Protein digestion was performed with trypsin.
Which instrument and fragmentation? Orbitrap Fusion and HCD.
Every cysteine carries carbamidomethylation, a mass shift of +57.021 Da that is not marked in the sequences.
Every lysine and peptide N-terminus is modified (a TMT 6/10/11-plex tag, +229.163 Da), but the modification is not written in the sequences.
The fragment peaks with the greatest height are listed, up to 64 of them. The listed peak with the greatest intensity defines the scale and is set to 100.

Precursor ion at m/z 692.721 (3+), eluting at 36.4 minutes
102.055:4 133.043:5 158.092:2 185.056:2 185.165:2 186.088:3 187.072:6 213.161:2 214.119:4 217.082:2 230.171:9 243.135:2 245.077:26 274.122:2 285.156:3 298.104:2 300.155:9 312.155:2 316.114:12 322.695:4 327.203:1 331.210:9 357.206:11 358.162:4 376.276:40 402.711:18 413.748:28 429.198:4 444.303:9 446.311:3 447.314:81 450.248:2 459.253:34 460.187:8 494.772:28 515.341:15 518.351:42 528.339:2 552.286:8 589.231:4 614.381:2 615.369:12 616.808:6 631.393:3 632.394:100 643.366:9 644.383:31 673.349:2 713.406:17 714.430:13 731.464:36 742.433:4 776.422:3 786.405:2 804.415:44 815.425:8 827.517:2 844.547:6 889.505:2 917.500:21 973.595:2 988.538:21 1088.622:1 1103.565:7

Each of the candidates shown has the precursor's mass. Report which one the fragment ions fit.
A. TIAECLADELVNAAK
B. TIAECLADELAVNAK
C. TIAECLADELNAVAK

A
Match counts for b and y ions: 15 for A, 13 for B and 13 for C.

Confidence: 0.99
Identified fragments:
- imm E, 102.055
- imm C(cam), 133.043
- int(NA-CO), 158.092
- int(LV-CO), 185.165
- int(NA), 186.088
- int(AD), 187.072
- int(LV), 213.161
- int(VN), 214.119
- int(DE-CO), 217.082
- whole tag, 230.171
- int(EL), 243.135
- int(DE), 245.077
- int(CL), 274.122
- int(VNA), 285.156
- int(ADE-H2O), 298.104
- int(LAD), 300.155
- int(ADE), 316.114
- int(LVN), 327.203
- int(DEL), 358.162
- y1+, 376.276
- int(LADE), 429.198
- b2+, 444.303
- y2+, 447.314
- int(CLAD), 460.187
- b3+, 515.341
- y3+, 518.351
- y4-H2O+, 614.381
- y4-NH3+, 615.369
- y4+, 632.394
- b4+, 644.383
- y5+, 731.464
- a5+, 776.422
- b5-H2O+, 786.405
- b5+, 804.415
- y6-NH3+, 827.517
- y6+, 844.547
- a6+, 889.505
- b6+, 917.500
- y7+, 973.595
- b7+, 988.538
- y8+, 1088.622
- b8+, 1103.565